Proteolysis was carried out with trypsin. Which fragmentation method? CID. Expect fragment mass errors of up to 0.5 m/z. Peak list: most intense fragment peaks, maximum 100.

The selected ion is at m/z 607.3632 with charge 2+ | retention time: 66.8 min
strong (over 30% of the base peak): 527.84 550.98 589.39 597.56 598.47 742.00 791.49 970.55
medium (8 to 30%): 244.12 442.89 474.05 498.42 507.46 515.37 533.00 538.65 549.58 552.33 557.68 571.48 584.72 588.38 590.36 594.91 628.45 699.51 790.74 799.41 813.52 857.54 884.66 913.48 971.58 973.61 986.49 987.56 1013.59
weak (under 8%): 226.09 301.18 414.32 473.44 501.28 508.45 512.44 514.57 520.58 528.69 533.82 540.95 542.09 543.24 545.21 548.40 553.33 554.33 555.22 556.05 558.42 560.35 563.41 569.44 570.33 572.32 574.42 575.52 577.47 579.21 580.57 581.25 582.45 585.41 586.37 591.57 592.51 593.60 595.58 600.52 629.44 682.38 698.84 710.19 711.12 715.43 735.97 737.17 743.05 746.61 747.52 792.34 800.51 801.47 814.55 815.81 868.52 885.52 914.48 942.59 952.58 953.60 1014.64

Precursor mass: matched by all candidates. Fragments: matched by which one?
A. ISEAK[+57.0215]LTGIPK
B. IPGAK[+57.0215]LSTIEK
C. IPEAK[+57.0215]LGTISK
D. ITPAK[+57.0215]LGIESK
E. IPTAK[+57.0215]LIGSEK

A, i.e. ISEAK[+57.0215]LTGIPK. Compare the matched b and y ions: 16 for A, 4 for B, 2 for C, 3 for D and 3 for E.

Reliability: good
Fragment ions: 244.12 -> y2 | 414.32 -> y4 | 515.37 -> y5 | 628.45 -> y6 | 813.52 -> y7 | 884.66 -> y8 | 442.89 -> y8++ | 1013.59 -> y9 | 507.46 -> y9++ | 550.98 -> y10++ | 586.37 -> b5 | 699.51 -> b6 | 800.51 -> b7 | 857.54 -> b8 | 970.55 -> b9 | 682.38 -> b6-NH3 | 952.58 -> b9-H2O | 953.60 -> b9-NH3 | 942.59 -> a9 | 598.47 -> precursor-H2O++ | 629.44 -> y6 13C | 801.47 -> b7 13C | 885.52 -> y8 13C | 971.58 -> b9 13C | 1014.64 -> y9 13C